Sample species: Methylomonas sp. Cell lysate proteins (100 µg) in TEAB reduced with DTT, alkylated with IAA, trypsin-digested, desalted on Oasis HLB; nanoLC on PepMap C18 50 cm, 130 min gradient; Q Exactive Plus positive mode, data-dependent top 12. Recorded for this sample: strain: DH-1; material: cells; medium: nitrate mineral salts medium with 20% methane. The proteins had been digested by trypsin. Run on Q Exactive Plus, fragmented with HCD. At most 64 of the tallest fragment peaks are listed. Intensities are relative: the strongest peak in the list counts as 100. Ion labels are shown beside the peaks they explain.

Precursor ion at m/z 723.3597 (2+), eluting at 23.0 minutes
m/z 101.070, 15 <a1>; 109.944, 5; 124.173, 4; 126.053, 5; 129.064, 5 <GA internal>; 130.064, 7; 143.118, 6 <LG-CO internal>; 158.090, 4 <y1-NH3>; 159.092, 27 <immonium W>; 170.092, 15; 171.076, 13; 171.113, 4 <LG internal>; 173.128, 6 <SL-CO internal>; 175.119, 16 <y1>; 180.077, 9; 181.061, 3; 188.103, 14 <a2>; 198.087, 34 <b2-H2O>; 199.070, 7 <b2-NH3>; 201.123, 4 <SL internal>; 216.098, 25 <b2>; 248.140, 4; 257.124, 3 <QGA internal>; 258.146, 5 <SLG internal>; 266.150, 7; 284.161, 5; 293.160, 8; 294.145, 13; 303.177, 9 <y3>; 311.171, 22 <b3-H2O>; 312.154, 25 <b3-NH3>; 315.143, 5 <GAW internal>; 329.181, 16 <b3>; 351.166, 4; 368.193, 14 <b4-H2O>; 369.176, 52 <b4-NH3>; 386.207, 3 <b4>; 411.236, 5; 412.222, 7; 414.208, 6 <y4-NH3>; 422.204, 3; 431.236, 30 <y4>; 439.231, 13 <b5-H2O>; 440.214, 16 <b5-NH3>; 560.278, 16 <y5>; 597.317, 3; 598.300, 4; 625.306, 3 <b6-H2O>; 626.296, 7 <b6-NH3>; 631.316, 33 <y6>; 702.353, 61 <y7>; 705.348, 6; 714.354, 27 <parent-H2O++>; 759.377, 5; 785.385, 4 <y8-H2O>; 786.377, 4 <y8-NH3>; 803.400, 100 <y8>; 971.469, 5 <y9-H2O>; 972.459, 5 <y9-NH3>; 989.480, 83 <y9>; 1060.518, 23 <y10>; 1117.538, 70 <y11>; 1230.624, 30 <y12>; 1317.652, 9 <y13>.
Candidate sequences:
  QSLGAWTAAEQGAR 99%
Chemical formula: C61H96N20O21
Monoisotopic mass: 1444.7059 Da
Intensity explained: 87%
Bonds covered: 12 of 13
Measured neutral mass: 1444.705 Da
Order taken from the database: G12-A13